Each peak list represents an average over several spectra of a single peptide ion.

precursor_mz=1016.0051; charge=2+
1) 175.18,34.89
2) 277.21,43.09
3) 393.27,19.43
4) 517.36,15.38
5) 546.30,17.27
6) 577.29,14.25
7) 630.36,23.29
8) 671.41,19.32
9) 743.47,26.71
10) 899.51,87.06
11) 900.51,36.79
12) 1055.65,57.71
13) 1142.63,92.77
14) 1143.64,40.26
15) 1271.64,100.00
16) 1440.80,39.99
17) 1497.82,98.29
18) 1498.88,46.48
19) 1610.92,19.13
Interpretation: YIGSLGGIGASGVGSSSSYSPK
Estimated probability: 90%
Modified residues: none
Chemical formula: C88H139N23O32
Calculated monoisotopic mass: 2029.9956 Da
Matched intensity: 78%
Cleavages seen: 7 of 21
Order not fixed by the main ion series: Y1-I2, G3-S4, G7-A10, G12-V13, G14-K22
Interpreted peaks:
277.21  b2
393.27  a4
517.36  b5-NH3
630.36  b7-H2O
743.47  b8-H2O
899.51  y9
900.51  y9 isotope
1055.65  y11
1142.63  y12
1143.64  y12 isotope
1440.80  y16
1497.82  y17
1498.88  y17 isotope
1610.92  y18

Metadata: organism=Zea mays. Method used for fragmentation: HCD. Fragments were measured at unit resolution, so match them within 0.5 m/z.